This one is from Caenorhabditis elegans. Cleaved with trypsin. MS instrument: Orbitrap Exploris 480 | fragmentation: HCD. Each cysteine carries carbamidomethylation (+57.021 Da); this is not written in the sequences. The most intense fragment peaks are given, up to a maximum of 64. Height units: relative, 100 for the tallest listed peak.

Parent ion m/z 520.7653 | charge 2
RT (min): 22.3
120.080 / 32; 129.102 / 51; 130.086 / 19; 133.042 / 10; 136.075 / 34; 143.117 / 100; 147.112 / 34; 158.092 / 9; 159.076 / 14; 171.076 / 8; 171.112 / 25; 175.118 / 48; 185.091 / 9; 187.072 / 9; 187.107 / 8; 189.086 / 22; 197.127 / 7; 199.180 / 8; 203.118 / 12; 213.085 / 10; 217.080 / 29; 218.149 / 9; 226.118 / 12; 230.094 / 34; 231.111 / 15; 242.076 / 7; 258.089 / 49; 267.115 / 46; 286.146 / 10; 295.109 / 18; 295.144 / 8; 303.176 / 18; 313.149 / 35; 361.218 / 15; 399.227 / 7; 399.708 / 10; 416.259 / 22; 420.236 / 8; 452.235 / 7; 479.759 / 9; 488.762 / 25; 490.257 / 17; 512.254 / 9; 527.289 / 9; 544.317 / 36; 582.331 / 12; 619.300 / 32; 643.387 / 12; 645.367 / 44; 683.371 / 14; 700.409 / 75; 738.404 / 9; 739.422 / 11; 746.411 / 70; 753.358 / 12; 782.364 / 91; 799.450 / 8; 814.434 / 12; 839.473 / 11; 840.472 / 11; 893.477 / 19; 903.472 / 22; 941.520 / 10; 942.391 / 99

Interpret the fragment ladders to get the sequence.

Precursor neutral mass is 1039.516 Da (m/z 520.7653, charge state 2+).

Take water plus a proton (19.018) as the start and read the y series from the C-terminus:
y1 175.118: +156.100 = R
y2 303.176: +128.058 = Q
y3 416.259: +113.083 = L/I
y4 544.317: +128.058 = Q
y5 645.367: +101.050 = T
y6 746.411: +101.044 = T
y7 893.477: +147.066 = F
MH+ - last y ion: 147.05 = M(+15.99)

M[Oxidation]FTTQLQR, calculated mass 1039.512 Da, is the peptide that was matched. These steps cannot tell L from I.

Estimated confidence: very strong
Peaks accounted for: F immonium 120.08; y1-NH3 158.09; y1 175.12; b2-CH4SO 231.11; a2 267.12; y2-NH3 286.15; b2 295.11; y2 303.18; y3 416.26; prec-CH4SO++ 488.76; y4-NH3 527.29; y4 544.32; y5 645.37; y6 746.41; y7 893.48